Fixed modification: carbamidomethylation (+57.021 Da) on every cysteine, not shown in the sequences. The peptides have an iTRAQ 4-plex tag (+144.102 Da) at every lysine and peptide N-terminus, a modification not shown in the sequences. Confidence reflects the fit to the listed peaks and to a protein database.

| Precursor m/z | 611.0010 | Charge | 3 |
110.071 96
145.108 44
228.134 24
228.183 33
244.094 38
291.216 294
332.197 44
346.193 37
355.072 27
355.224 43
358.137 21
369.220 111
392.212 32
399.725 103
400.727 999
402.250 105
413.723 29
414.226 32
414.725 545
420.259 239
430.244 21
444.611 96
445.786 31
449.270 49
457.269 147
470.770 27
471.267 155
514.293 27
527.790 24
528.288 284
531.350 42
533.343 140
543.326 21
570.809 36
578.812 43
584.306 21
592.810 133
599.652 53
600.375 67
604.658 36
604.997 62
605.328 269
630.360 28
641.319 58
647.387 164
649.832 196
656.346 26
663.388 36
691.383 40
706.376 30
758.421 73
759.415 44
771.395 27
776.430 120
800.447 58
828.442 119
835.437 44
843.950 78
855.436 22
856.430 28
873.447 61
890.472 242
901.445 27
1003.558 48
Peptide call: KNCHLNENIEK (confident)
Molecular formula: C69[13C]9H131N22[15N]3O23S
Calculated mass: 1829.9783 Da
Backbone bonds with an ion: 9 of 10
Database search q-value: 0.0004
Protein's organism: Homo sapiens
Annotated peaks: 110.071 is H immonium, 145.108 is cleaved tag, 228.134 is int LN, 244.094 is int NE, 291.216 is y1, 346.193 is b3^2, 358.137 is int NEN, 402.250 is y2-H2O, 414.725 is b4^2, 420.259 is y2, 471.267 is b5^2, 528.288 is b6^2, 531.350 is b2, 533.343 is y3, 570.809 is y8^2, 592.810 is b7^2, 604.997 is precursor-H2O^3, 605.328 is precursor-NH3^3, 630.360 is y4-NH3, 641.319 is b8-NH3^2, 647.387 is y4, 649.832 is b8^2, 663.388 is a3, 691.383 is b3, 706.376 is b9^2, 758.421 is y5-H2O, 759.415 is y5-H2O M+1, 776.430 is y5, 800.447 is a4, 828.442 is b4, 873.447 is y6-NH3, 890.472 is y6, 1003.558 is y7

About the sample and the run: Material from Homo sapiens was analysed. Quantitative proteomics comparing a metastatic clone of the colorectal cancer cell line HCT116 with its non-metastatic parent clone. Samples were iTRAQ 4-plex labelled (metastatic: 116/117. Experimental condition: strain: HCT116; material: cells; health: colorectal cancer; itraq mix: metastatic clone (116, 117) vs non-metastatic parent clone (114, 115). Digestion: trypsin. These spectra were measured on LTQ Orbitrap Velos.